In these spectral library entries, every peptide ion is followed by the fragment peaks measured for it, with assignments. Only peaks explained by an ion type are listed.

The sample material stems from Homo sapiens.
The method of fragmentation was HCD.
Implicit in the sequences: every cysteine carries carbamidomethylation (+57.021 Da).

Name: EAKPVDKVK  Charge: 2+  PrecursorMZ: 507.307
    {"mz": 129.103, "i": 79} (y1-H2O)
    {"mz": 130.087, "i": 7} (y1-NH3)
    {"mz": 147.114, "i": 13} (y1)
    {"mz": 169.134, "i": 2} (int(PV-CO))
    {"mz": 173.094, "i": 4} (a2)
    {"mz": 197.130, "i": 2} (int(PV))
    {"mz": 200.140, "i": 5} (int(AK))
    {"mz": 228.174, "i": 2} (y2-H2O)
    {"mz": 244.132, "i": 4} (int(DK))
    {"mz": 246.183, "i": 6} (y2)
    {"mz": 311.175, "i": 4} (b3-H2O)
    {"mz": 312.159, "i": 4} (b3-NH3)
    {"mz": 374.278, "i": 7} (y3)
    {"mz": 398.263, "i": 3} (y7-H2O(2+))
    {"mz": 407.266, "i": 9} (y7(2+))
    {"mz": 425.251, "i": 4} (b8-H2O(2+))
    {"mz": 440.253, "i": 14} (int(KPVD))
    {"mz": 442.786, "i": 4} (y8(2+))
    {"mz": 498.302, "i": 100} (precursor-H2O(2+))
    {"mz": 539.323, "i": 13} (int(PVDKV))
    {"mz": 622.322, "i": 7} (b6-H2O)
    {"mz": 640.338, "i": 3} (b6)
    {"mz": 667.418, "i": 7} (y6-H2O)
    {"mz": 685.429, "i": 68} (y6)
    {"mz": 750.425, "i": 4} (b7-H2O)
    {"mz": 768.432, "i": 2} (b7)
    {"mz": 813.527, "i": 4} (y7)
    {"mz": 849.489, "i": 9} (b8-H2O)
    {"mz": 867.491, "i": 4} (b8)
Reliability: near certain, 99%

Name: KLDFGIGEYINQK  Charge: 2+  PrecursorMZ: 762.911
    {"mz": 120.082, "i": 8} (Imm-F)
    {"mz": 129.103, "i": 100} (y1-H2O)
    {"mz": 136.076, "i": 12} (Imm-Y)
    {"mz": 147.113, "i": 9} (y1)
    {"mz": 243.110, "i": 15} (int(NQ))
    {"mz": 258.145, "i": 15} (y2-NH3)
    {"mz": 275.172, "i": 11} (y2)
    {"mz": 357.215, "i": 41} (b3)
    {"mz": 389.215, "i": 38} (y3)
    {"mz": 561.304, "i": 11} (b5)
    {"mz": 646.397, "i": 12} (a6)
    {"mz": 674.391, "i": 44} (b6)
    {"mz": 754.393, "i": 43} (precursor-NH3(2+))
    {"mz": 851.430, "i": 79} (y7)
    {"mz": 1021.540, "i": 51} (y9)
    {"mz": 1023.512, "i": 18} (b9)
    {"mz": 1136.599, "i": 35} (b10)
    {"mz": 1168.594, "i": 38} (y10)
    {"mz": 1250.637, "i": 18} (b11)
    {"mz": 1283.633, "i": 77} (y11)
    {"mz": 1396.720, "i": 20} (y12)
Reliability: near certain, 99%

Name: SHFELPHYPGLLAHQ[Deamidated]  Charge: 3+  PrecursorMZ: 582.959
    {"mz": 110.072, "i": 100} (Imm-H)
    {"mz": 120.081, "i": 31} (Imm-F)
    {"mz": 136.076, "i": 30} (Imm-Y)
    {"mz": 197.103, "i": 9} (a2)
    {"mz": 207.124, "i": 6} (int(PH-CO))
    {"mz": 209.103, "i": 7} (int(AH))
    {"mz": 225.098, "i": 46} (b2)
    {"mz": 235.119, "i": 13} (int(PH))
    {"mz": 268.165, "i": 6} (int(PGL))
    {"mz": 277.118, "i": 6} (int(FE))
    {"mz": 285.119, "i": 30} (y2)
    {"mz": 356.156, "i": 10} (y3)
    {"mz": 368.703, "i": 10} (y7(2+))
    {"mz": 372.167, "i": 8} (b3)
    {"mz": 424.706, "i": 32} (b7(2+))
    {"mz": 452.287, "i": 7} (int(PGLLA))
    {"mz": 501.209, "i": 9} (b4)
    {"mz": 567.290, "i": 5} (y10(2+))
    {"mz": 589.347, "i": 7} (int(PGLLAH))
    {"mz": 614.293, "i": 24} (b5)
    {"mz": 639.347, "i": 6} (y6)
    {"mz": 639.816, "i": 5} (b11(2+))
    {"mz": 640.314, "i": 6} (b11(2+) isotope)
    {"mz": 711.348, "i": 17} (b6)
    {"mz": 736.400, "i": 41} (y7)
    {"mz": 848.405, "i": 8} (b7)
    {"mz": 899.464, "i": 7} (y8)
Reliability: near certain, 99%

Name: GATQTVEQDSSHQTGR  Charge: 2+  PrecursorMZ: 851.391
    {"mz": 101.071, "i": 10} (a2)
    {"mz": 129.066, "i": 7} (b2)
    {"mz": 175.119, "i": 7} (y1)
    {"mz": 212.103, "i": 29} (b3-H2O)
    {"mz": 230.113, "i": 39} (b3)
    {"mz": 232.140, "i": 17} (y2)
    {"mz": 313.150, "i": 12} (int(TQT-H2O))
    {"mz": 331.160, "i": 8} (int(TQT))
    {"mz": 333.188, "i": 26} (y3)
    {"mz": 340.161, "i": 15} (b4-H2O)
    {"mz": 441.209, "i": 15} (b5-H2O)
    {"mz": 459.219, "i": 12} (b5)
    {"mz": 461.246, "i": 22} (y4)
    {"mz": 540.277, "i": 14} (b6-H2O)
    {"mz": 598.305, "i": 18} (y5)
    {"mz": 672.809, "i": 10} (y12(2+))
    {"mz": 685.337, "i": 14} (y6)
    {"mz": 728.326, "i": 12} (y13-NH3(2+))
    {"mz": 772.369, "i": 41} (y7)
    {"mz": 787.359, "i": 7} (y14(2+))
    {"mz": 787.865, "i": 10} (y14(2+) isotope)
    {"mz": 842.387, "i": 14} (precursor-H2O(2+))
    {"mz": 842.885, "i": 17} (precursor-NH3(2+))
    {"mz": 887.396, "i": 36} (y8)
    {"mz": 998.427, "i": 9} (y9-NH3)
    {"mz": 1015.454, "i": 44} (y9)
    {"mz": 1126.484, "i": 13} (y10-H2O)
    {"mz": 1144.497, "i": 100} (y10)
    {"mz": 1243.565, "i": 45} (y11)
    {"mz": 1344.613, "i": 39} (y12)
Reliability: near certain, 99%